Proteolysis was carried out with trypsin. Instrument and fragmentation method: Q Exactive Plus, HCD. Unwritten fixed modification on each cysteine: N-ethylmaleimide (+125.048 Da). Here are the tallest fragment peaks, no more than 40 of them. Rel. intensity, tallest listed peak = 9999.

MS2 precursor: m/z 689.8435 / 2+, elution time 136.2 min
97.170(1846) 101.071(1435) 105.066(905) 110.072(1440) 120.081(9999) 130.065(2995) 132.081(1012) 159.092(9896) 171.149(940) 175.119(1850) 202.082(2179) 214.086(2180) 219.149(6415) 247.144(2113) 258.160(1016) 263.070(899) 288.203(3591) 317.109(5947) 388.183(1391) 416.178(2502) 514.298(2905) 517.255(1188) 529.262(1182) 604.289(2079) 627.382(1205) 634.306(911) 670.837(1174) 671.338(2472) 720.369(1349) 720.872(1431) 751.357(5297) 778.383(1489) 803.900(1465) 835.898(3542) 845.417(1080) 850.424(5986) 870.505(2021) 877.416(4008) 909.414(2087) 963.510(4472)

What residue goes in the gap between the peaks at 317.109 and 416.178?
Between the peaks lies a gap of 99.069, matching valine (V), for which the residue mass is 99.068.

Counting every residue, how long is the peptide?
Residues: 13.

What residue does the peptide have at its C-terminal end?
R = arginine.

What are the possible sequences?
SNDVIVFSGGMPR, 99%

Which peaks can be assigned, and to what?
F immonium = 120.08, y1+ = 175.12, b2+ = 202.08, internal VF-CO = 219.15, internal VF = 247.14, b3+ = 317.11, a4+ = 388.18, b4+ = 416.18, y5+ = 517.26, b5+ = 529.26, y6+ = 604.29, y7+ = 751.36, y8+ = 850.42, y9+ = 963.51

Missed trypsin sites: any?
Missed sites: 0.